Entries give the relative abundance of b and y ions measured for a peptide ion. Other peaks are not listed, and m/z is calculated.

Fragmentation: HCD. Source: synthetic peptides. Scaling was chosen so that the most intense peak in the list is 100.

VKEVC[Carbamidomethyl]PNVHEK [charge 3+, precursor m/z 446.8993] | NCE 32
147.113 10 y1
207.111 2 y3(2+)
228.171 13 b2
256.645 2 y4(2+)
276.155 14 y2
308.660 2 b5(2+)
357.213 24 b3
362.193 22 y6(2+)
413.214 45 y3
414.208 12 b7(2+)
442.208 25 y7(2+)
456.282 8 b4
491.742 2 y8(2+)
512.283 24 y4
532.271 3 b9(2+)
556.264 5 y9(2+)
616.312 12 b5
620.311 22 y10(2+)
626.326 18 y5
723.378 100 y6
827.408 7 b7
883.409 24 y7
982.477 7 y8
1111.520 4 y9

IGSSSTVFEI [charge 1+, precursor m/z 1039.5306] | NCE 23
408.213 8 y3
507.281 7 y4
533.257 15 b6
608.329 10 y5
632.325 100 b7
695.361 7 y6
779.393 55 b8
782.393 7 y7
869.425 5 y8
908.436 96 b9
926.447 9 y9

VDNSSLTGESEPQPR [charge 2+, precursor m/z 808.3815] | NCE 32
175.119 2 y1
215.103 11 b2
272.172 19 y2
329.146 10 b3
400.230 2 y3
416.178 6 b4
497.283 57 y4
503.210 4 b5
616.294 3 b6
626.326 11 y5
713.358 36 y6
717.341 2 b7
842.400 14 y7
899.422 82 y8
1000.469 100 y9
1113.553 35 y10
1200.585 28 y11
1287.618 13 y12
1401.661 2 y13
1516.687 2 y14

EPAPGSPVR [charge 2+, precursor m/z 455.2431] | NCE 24
175.119 2 y1
227.103 1 b2
298.140 1 b3
306.677 100 y6(2+)
342.195 21 y7(2+)
371.240 20 y3
390.722 2 y8(2+)
458.272 5 y4
515.294 15 y5
612.346 33 y6
683.383 12 y7

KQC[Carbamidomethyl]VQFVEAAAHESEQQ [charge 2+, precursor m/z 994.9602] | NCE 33
147.076 28 y1
257.161 42 b2
275.135 31 y2
404.178 4 y3
417.191 33 b3
491.210 10 y4
510.253 4 b8(2+)
516.260 41 b4
545.771 12 b9(2+)
581.290 10 b10(2+)
620.252 12 y5
644.318 29 b5
685.338 39 b12(2+)
749.859 68 b13(2+)
757.311 100 y6
791.387 28 b6
793.375 36 b14(2+)
828.348 51 y7
857.896 43 b15(2+)
890.455 30 b7
899.385 38 y8
921.926 37 b16(2+)
970.422 37 y9
1019.498 19 b8
1090.535 16 b9
1099.465 30 y10
1161.572 20 b10
1198.533 28 y11
1232.609 40 b11
1345.602 25 y12
1369.668 9 b12
1473.661 6 y13
1498.711 5 b13
1572.729 4 y14